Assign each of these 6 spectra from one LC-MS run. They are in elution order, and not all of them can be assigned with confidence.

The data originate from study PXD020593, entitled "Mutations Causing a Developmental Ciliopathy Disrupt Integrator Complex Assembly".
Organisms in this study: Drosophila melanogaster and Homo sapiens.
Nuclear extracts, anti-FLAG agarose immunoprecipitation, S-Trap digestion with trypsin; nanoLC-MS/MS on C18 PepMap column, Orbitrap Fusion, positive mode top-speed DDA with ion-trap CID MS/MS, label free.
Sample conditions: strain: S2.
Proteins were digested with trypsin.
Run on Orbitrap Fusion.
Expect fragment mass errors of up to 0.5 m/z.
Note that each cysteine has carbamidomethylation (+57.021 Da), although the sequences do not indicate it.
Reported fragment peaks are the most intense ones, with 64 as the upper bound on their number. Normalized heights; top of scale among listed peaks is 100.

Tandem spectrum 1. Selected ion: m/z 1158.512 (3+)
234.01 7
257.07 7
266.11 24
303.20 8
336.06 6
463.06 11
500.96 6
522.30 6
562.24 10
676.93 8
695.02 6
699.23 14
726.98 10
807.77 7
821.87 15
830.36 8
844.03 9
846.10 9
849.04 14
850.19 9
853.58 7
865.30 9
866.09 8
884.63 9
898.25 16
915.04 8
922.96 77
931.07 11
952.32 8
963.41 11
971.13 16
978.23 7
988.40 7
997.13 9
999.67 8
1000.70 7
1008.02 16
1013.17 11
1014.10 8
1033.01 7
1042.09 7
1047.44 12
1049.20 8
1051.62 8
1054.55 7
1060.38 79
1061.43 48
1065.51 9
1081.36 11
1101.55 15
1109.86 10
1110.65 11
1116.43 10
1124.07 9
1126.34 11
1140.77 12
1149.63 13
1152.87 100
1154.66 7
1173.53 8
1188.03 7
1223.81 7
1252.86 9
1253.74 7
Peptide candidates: no peptide assigned

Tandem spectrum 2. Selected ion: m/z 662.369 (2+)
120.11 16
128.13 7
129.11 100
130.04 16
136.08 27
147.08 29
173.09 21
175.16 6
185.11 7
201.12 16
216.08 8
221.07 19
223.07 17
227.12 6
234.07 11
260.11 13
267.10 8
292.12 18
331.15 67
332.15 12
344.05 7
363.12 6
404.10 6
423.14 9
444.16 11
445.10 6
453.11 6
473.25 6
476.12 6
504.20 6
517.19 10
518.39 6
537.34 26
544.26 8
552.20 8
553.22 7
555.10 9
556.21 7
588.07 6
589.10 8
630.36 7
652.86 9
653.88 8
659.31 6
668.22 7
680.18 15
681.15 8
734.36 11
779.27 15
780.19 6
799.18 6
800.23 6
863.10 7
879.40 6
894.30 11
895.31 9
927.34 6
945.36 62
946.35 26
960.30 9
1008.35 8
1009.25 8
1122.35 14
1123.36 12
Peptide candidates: not identified

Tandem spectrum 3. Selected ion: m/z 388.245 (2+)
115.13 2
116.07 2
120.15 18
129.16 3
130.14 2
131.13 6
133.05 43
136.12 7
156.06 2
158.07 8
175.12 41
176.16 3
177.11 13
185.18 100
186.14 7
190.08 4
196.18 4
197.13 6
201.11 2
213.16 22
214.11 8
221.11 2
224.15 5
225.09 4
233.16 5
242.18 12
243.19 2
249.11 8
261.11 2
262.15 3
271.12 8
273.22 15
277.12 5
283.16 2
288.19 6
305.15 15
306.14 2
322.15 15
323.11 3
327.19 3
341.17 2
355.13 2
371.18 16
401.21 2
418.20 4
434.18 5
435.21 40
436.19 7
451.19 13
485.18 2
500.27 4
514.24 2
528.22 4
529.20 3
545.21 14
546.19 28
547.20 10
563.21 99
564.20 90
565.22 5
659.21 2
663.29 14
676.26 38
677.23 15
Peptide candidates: no confident match

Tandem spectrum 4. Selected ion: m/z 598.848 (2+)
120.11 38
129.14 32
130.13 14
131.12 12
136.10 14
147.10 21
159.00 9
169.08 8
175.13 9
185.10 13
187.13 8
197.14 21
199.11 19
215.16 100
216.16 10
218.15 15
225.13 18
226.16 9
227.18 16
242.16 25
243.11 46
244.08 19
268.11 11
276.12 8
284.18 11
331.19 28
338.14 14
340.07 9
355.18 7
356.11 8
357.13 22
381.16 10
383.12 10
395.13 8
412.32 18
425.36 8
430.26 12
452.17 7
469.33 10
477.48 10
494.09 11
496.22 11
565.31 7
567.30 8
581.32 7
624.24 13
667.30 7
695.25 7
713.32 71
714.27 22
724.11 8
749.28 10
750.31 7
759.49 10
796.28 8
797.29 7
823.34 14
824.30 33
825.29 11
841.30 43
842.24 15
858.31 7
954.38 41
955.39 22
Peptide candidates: {"EILQDPAVLAK": "95%"}
Share of listed intensity explained: 52%
Bonds covered: 7 of 10
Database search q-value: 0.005
Protein: Protein pelota (pelo, P48612)
Position in protein: 255-265
Organism: Drosophila melanogaster
Identified fragments: {"y1-18": 129.14, "y1": 147.10, "a2": 215.16, "y2": 218.15, "b2-18": 225.13, "b2": 243.11, "y3": 331.19, "b3-18": 338.14, "b3": 356.11, "y7^2": 357.13, "y4-18 or y8-18^2": 412.32, "y4": 430.26, "y7-18": 695.25, "y7": 713.32, "y7 isotope": 714.27, "b7-18": 749.28, "y8": 841.30, "y8 isotope": 842.24, "y9": 954.38, "y9 isotope": 955.39}

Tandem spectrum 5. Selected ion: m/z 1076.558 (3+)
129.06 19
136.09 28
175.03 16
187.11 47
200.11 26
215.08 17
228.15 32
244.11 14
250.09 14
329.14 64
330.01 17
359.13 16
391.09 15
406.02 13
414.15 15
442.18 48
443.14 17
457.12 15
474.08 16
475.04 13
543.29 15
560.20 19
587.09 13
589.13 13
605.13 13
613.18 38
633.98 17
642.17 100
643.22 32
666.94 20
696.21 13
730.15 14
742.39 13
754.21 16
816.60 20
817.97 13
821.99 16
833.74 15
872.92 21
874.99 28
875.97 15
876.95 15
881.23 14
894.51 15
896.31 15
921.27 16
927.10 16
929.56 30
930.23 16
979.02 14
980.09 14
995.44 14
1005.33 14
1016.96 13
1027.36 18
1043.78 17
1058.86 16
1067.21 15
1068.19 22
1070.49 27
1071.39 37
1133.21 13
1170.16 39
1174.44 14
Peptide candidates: no peptide assigned

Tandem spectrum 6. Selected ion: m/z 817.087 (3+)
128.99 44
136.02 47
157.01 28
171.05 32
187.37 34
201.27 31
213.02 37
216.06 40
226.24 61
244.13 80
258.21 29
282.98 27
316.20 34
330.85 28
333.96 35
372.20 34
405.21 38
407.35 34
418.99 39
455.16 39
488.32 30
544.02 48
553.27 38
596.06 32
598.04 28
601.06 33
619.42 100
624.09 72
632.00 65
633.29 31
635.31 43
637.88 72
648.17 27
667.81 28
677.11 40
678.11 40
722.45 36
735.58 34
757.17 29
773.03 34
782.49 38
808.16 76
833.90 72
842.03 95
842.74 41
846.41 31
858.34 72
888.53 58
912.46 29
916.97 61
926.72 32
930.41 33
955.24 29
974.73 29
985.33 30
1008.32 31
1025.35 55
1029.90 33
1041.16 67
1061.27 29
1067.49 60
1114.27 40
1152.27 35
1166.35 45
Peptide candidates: unidentified